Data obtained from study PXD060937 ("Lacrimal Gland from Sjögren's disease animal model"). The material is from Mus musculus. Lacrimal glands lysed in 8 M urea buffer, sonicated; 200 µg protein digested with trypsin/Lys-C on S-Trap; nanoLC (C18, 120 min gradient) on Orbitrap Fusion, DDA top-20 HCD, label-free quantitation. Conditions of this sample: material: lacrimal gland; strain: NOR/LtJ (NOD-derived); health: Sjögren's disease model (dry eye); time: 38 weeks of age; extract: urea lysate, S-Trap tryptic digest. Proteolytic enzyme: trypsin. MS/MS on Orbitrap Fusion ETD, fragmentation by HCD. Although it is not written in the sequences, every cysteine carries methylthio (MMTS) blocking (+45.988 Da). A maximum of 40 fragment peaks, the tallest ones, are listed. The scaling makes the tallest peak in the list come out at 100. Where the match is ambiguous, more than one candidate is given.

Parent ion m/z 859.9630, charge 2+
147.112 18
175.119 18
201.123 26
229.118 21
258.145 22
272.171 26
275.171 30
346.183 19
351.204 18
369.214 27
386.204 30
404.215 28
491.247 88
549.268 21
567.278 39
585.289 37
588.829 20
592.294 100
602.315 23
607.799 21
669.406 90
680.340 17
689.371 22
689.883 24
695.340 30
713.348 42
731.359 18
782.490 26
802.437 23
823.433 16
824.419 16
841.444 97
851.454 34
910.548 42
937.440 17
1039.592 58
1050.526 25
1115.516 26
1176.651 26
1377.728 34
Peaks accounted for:
| m/z | ion |
|---|---|
| 175.119 | y1 +R |
| 346.183 | y3 +GN |
| 669.406 | y6 +PIL |
| 782.490 | y7 +L |
| 910.548 | y8 +Q |
| 1039.592 | y9 +E |
| 1176.651 | y10 +H |
| 588.829 | y10^2 |
| 1377.728 | y12 +SN |
| 689.371 | y12^2 |
| 229.118 | b2 +DL |
| 680.340 | b6 |
| 937.440 | b8 +EQ |
| 1050.526 | b9 +L |
| 201.123 | a2 |
| 851.454 | precursor-NH3^2 |
Call: DLISNHEQLPILGNR
Conf.: 99%
Formula: C74H123N23O24
Error: +0.2 ppm
Intensity explained: 38%
Bonds covered: 9 of 14
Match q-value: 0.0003
From protein: H-2 class II histocompatibility antigen gamma chain (Cd74, P04441)
Residues: 6-20
Protein's organism: Mus musculus